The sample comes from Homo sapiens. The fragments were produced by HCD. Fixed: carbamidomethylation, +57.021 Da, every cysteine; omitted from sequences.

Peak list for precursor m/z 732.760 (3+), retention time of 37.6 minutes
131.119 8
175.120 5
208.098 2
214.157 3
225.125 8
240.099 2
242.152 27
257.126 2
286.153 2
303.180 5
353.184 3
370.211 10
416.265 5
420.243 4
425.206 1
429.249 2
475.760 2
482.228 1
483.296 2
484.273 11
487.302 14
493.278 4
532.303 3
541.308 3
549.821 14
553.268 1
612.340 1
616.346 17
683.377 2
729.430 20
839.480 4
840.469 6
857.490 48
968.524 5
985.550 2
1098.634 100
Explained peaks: y1 +R = 175.120, y2 +Q = 303.180, y3 +L = 416.265, y4 +A = 487.302, y5 +E = 616.346, y6 +L = 729.430, y7 +Q = 857.490, y7^2 = 429.249, y8 +Q = 985.550, y8^2 = 493.278, b8 = 1098.634, b8^2 = 549.821, y2-NH3 = 286.153, y7-H2O = 839.480, y7-NH3 = 840.469, y7-H2O^2 = 420.243, y8-NH3 = 968.524, y8-H2O^2 = 484.273, b8-NH3^2 = 541.308, int(LQ-CO) = 214.157, int(LQ) = 242.152, int(QQ) = 257.126, int(IQQ) = 370.211, int(IQQL) = 483.296
Putative peptide: [Carbamyl]-RTRPLQFRIQQLEALQR 99%
Mods: carbamylation on the N-terminus
Calculated monoisotopic mass: 2195.2400 Da
Intensity explained: 90%
Protein: Aldehyde dehydrogenase, dimeric NADP-preferring (ALDH3A1, P30838)
Location: 19-35
Taxon: Homo sapiens